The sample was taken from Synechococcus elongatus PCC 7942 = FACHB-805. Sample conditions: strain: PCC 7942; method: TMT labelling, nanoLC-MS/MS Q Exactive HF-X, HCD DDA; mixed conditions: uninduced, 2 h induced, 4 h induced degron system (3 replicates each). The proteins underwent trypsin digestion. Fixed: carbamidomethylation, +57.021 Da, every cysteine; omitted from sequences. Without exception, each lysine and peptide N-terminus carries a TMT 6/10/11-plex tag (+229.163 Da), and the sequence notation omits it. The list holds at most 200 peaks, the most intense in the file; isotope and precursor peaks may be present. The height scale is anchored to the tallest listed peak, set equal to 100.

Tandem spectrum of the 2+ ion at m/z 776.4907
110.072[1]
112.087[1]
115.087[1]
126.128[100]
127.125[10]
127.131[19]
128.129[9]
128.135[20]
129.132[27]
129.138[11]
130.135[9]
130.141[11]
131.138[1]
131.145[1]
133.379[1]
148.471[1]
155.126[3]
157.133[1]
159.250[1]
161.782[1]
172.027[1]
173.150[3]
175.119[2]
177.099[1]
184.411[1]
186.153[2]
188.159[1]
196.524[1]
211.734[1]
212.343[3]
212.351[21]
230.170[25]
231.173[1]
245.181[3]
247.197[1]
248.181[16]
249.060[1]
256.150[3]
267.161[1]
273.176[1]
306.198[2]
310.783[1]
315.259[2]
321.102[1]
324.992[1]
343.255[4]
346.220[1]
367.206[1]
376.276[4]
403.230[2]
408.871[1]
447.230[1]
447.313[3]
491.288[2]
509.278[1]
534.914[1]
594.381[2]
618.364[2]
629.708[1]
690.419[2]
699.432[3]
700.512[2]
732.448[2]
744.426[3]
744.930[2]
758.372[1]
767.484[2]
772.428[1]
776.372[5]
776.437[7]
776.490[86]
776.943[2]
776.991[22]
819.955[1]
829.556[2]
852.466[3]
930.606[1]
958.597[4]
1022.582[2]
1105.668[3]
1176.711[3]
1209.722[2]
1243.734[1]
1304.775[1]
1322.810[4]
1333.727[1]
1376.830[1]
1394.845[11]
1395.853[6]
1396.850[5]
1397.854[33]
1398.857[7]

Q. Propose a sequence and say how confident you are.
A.
#1 LKEEFAK, 99%

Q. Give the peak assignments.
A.
reporter ion	126.13
reporter ion	127.13
reporter ion	127.13
reporter ion	128.13
reporter ion	128.14
reporter ion	129.13
reporter ion	129.14
reporter ion	130.14
reporter ion	130.14
reporter ion	131.14
reporter ion	131.15
cleaved tag	230.17
cleaved tag isotope	231.17
a1	315.26
b1	343.26
y1	376.28
y2	447.31
y3	594.38
b2	700.51
p-18^2	767.48
p^2	776.49
p^2 isotope	776.99
b3	829.56
y5	852.47
a4	930.61
b4	958.60
b5	1105.67
b6	1176.71
y6	1209.72